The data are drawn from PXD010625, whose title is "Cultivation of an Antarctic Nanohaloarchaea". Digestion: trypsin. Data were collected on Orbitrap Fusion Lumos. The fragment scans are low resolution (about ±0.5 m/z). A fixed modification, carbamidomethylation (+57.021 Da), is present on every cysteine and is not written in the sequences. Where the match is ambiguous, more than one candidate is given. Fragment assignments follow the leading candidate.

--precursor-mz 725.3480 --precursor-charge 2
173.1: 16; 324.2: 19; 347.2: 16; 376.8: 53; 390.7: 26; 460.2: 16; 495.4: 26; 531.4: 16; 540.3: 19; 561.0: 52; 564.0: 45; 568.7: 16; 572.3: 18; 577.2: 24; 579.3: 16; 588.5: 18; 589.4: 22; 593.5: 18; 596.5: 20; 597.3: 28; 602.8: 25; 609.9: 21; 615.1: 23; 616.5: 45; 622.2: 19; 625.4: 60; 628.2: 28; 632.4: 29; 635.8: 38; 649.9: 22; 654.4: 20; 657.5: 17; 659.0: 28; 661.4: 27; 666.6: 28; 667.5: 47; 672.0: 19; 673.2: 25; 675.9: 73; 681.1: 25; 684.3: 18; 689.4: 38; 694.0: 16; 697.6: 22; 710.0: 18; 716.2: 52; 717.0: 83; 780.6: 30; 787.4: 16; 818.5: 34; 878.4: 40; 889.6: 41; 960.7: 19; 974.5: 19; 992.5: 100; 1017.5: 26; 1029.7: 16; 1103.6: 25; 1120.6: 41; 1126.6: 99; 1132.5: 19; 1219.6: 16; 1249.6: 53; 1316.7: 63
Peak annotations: 347.2 y3, 460.2 y4, 589.4 y5, 878.4 y7, 992.5 y8, 1120.6 y9, 561.0 y9^2+, 1249.6 y10, 625.4 y10^2+, 675.9 y11^2+, 572.3 b5, 1103.6 b9, 974.5 y8-18, 173.1 a2, 716.2 parent-18^2+
Top candidate: VTEKNCEELAEK
Chance of being right: 99%
Calculated mass: 1448.6817 Da
Share of listed intensity explained: 30%
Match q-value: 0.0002
Precursor neutral mass: 1448.681 Da
Order not shown by the fragments: C6-E7, A10-K12